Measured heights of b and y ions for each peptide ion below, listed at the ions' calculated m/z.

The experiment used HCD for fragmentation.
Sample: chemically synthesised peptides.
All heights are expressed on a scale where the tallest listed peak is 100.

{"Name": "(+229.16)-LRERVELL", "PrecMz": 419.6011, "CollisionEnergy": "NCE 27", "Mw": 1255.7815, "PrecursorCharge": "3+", "mz_values": [132.102, 245.186, 250.181, 314.703, 315.203, 392.753, 442.287, 457.775, 506.809, 563.351, 629.398, 758.441], "intensity_values": [100, 21, 21, 18, 6, 21, 3, 6, 64, 30, 9, 6], "ion": ["y1+", "y2+", "b2++", "b3++", "y5++", "b4++", "b5++", "y7++", "b6++", "b7++", "y5+", "y6+"]}

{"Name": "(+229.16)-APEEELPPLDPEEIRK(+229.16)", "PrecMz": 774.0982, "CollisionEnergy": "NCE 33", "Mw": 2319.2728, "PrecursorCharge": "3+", "mz_values": [301.207, 323.234, 376.276, 387.755, 500.803, 527.303, 656.345, 663.385, 711.911, 768.453, 785.388, 897.496, 898.472, 1000.599, 1010.544, 1115.626, 1320.688, 1325.763, 1422.815], "intensity_values": [14, 6, 4, 3, 100, 3, 4, 3, 21, 4, 19, 2, 18, 13, 6, 1, 11, 3, 6], "ion": ["b1+", "y3++", "y1+", "y4++", "y6++", "b3+", "b4+", "y9++", "y10++", "y11++", "b5+", "y13++", "b6+", "y6+", "y15++", "y7+", "b10+", "y9+", "y10+"]}

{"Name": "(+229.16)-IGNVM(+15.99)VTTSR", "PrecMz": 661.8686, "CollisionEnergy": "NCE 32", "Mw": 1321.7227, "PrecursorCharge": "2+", "mz_values": [175.119, 262.151, 343.254, 363.199, 400.276, 464.246, 514.319, 563.315, 613.387, 710.350, 760.422, 809.419, 859.491, 923.461, 960.539, 980.483, 1061.586, 1148.618], "intensity_values": [81, 20, 100, 17, 22, 13, 43, 20, 60, 7, 35, 7, 35, 7, 16, 56, 11, 12], "ion": ["y1+", "y2+", "b1+", "y3+", "b2+", "y4+", "b3+", "y5+", "b4+", "y6+", "b5+", "y7+", "b6+", "y8+", "b7+", "y9+", "b8+", "b9+"]}

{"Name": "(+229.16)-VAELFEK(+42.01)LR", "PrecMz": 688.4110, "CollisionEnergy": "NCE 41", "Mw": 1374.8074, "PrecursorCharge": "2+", "mz_values": [175.119, 288.203, 329.239, 400.276, 458.309, 529.318, 587.351, 642.402, 734.420, 789.471, 847.504, 918.513, 976.546, 1047.583, 1088.619], "intensity_values": [100, 8, 43, 25, 32, 64, 9, 57, 17, 34, 39, 58, 13, 56, 17], "ion": ["y1+", "y2+", "b1+", "b2+", "y3+", "b3+", "y4+", "b4+", "y5+", "b5+", "y6+", "b6+", "y7+", "y8+", "b7+"]}

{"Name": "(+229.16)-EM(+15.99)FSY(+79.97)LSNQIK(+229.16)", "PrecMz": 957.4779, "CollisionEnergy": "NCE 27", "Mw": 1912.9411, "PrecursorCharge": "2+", "mz_values": [359.213, 376.276, 489.360, 506.248, 617.418, 653.317, 731.461, 740.349, 818.493, 931.577, 983.378, 1096.462, 1174.607, 1297.537, 1408.708, 1425.596, 1538.680, 1555.743], "intensity_values": [43, 100, 27, 17, 12, 10, 12, 5, 16, 12, 6, 7, 4, 4, 7, 4, 8, 4], "ion": ["b1+", "y1+", "y2+", "b2+", "y3+", "b3+", "y4+", "b4+", "y5+", "y6+", "b5+", "b6+", "y7+", "b8+", "y9+", "b9+", "b10+", "y10+"]}